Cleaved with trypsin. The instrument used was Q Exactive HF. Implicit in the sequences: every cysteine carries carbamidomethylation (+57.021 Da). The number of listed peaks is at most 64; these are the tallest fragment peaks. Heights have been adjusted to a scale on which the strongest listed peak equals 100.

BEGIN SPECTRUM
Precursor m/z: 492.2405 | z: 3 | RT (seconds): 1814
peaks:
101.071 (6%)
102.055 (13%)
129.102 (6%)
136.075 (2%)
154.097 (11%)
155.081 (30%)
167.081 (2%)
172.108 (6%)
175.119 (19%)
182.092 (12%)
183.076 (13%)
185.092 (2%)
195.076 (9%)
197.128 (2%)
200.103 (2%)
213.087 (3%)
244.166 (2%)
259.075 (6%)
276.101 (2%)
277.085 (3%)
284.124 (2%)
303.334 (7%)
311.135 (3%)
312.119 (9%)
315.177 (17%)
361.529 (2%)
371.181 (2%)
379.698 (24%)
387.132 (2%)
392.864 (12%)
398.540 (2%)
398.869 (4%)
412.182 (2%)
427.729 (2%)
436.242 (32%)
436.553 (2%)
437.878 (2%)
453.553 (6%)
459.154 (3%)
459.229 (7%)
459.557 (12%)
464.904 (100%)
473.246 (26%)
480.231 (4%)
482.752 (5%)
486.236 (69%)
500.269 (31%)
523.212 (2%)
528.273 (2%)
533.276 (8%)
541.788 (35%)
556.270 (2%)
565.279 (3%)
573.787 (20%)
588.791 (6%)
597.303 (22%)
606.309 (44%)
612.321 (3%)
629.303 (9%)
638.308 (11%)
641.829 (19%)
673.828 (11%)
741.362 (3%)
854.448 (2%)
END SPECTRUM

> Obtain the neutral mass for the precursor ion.
It comes to 1473.700 Da, via (m/z − 1.00728) × 3.

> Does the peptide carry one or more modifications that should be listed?
Affirmative: oxidation on M4.

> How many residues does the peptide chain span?
Peptide length = 12 residues.

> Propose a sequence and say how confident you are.
QAEM(ox)QLERPSNR
Certainty: 0.99
Runners-up: none

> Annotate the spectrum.
| m/z | ion |
|---|---|
| 101.071 | a1 |
| 102.055 | immonium E |
| 167.081 | internal-PS-18 |
| 172.108 | a2 |
| 175.119 | y1 |
| 182.092 | b2-18 |
| 183.076 | b2-17 |
| 185.092 | internal-PS |
| 200.103 | b2 |
| 259.075 | internal-EM(ox)-18 |
| 276.101 | internal-M(ox)Q |
| 277.085 | internal-EM(ox) |
| 311.135 | b3-18 |
| 312.119 | b3-17 |
| 315.177 | y5^2 |
| 371.181 | y6-17^2 |
| 379.698 | y6^2 |
| 412.182 | b4-64 |
| 427.729 | y7-17^2 |
| 436.242 | y7^2 |
| 459.154 | b4-17 |
| 473.246 | y4 |
| 486.236 | precursor-18^3 |
| 500.269 | y8^2 |
| 541.788 | y9-64^2 |
| 565.279 | y9-17^2 |
| 573.787 | y9^2 |
| 606.309 | y10-64^2 |
| 612.321 | y5-17 |
| 629.303 | y10-18^2 |
| 638.308 | y10^2 |
| 641.829 | y11-64^2 |
| 673.828 | y11^2 |
| 741.362 | y6-17 |
| 854.448 | y7-17 |

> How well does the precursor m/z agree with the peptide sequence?
Expected m/z 492.2404; deviation +0.2 ppm.

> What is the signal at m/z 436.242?
The ion at m/z 436.242 is y7^2, corresponding to the last 7 residues (LERPSNR), charge 2+.

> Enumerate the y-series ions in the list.
y1, y4, y5, y6, y7, y8, y9, y10 and y11.